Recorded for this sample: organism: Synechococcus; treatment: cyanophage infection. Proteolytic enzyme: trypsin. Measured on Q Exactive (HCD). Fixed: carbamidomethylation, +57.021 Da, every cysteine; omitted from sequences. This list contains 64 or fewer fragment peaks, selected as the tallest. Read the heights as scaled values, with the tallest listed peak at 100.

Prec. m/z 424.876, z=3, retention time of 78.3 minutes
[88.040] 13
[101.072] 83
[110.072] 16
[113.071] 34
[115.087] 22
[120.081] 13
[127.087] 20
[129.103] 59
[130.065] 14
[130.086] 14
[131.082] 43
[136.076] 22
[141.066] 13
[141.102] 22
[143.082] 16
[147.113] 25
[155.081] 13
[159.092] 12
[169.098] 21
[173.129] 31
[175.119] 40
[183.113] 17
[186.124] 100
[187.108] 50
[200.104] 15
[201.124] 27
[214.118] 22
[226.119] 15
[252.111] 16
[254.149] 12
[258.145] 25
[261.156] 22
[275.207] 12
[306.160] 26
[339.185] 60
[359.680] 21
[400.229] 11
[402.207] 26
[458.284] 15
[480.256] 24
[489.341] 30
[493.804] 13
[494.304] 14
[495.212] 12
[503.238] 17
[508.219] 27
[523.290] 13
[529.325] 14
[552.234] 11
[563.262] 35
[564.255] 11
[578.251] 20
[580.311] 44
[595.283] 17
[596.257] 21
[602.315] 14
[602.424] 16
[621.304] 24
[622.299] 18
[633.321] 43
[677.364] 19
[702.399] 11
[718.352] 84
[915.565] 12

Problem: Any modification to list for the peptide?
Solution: No, none to report.

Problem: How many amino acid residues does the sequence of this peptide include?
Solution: The peptide has 12 residues.

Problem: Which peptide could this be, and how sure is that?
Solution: GGHWGTPGVYNK - very strong, 99%

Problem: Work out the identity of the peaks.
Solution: 110.072 immonium H, 129.103 y1-H2O, 130.086 y1-NH3, 131.082 y2++, 136.076 immonium Y, 147.113 y1, 159.092 immonium W, 252.111 b3, 254.149 internal PGV, 261.156 y2, 339.185 y6++, 495.212 b5, 523.290 y4, 578.251 b6-H2O, 580.311 y5, 596.257 b6, 677.364 y6